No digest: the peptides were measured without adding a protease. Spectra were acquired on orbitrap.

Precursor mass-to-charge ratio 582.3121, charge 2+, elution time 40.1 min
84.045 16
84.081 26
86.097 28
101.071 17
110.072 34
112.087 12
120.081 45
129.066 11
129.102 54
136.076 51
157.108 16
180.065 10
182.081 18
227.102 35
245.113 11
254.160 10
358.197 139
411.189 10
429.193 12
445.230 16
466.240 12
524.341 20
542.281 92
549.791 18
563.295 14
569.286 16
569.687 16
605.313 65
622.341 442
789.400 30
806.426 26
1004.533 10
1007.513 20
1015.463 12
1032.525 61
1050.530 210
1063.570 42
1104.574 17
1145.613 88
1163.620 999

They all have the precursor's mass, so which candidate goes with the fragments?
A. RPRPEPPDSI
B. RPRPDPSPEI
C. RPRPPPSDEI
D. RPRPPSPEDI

B.

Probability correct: 99%
Fragment annotation:
| m/z | ion |
|---|---|
| 1163.620 | prec |
| 622.341 | b5 |
| 358.197 | y3 |
| 542.281 | y5 |
| 605.313 | b5-NH3 |
| 1032.525 | b9 |
| 789.400 | b7-NH3 |
| 86.097 | Imm-L/I |
| 806.426 | b7 |
| 1007.513 | y9 |
| 84.045 | Imm-E-H2O |
| 445.230 | y4 |
| 563.295 | int. PRPDP |
| 466.240 | int. PRPD |
| 112.087 | Imm-R-NH3 |
| 254.160 | b2 |
| 411.189 | int. PSPE |